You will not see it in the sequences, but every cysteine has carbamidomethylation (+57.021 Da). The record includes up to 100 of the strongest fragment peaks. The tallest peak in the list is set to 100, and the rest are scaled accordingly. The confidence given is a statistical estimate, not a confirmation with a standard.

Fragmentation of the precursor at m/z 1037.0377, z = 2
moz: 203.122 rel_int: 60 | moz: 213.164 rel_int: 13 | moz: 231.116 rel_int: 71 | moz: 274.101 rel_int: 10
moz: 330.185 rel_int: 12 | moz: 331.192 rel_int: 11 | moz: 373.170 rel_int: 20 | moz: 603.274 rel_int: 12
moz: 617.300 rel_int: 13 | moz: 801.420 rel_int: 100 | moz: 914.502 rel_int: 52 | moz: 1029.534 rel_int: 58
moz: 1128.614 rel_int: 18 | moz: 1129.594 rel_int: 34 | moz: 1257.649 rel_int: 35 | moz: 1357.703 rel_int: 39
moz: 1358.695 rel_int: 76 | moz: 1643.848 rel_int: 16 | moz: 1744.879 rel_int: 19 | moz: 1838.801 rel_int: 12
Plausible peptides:
1) MVVTGDITQVDLPQGSSGLR - 90%
Mass error: +1.8 ppm; Bonds covered: 8 of 19; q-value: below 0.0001; Observed mass: 2072.061 Da
Peaks accounted for: y8+ 801.420; y9+ +L 914.502; y10+ +D 1029.534; y11+ +V 1128.614; y13+ +TQ 1357.703; b2+ +MV 231.116; b3+ +V 330.185; b6+ +TGD 603.274; a2+ 203.122; internal TGD 274.101; internal VTGD 373.170

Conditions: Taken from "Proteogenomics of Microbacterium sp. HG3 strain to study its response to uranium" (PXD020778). The sample material stems from Microbacterium sp. Experimental condition: strain: HG3. The digesting enzyme was trypsin. Acquisition instrument: Q Exactive HF.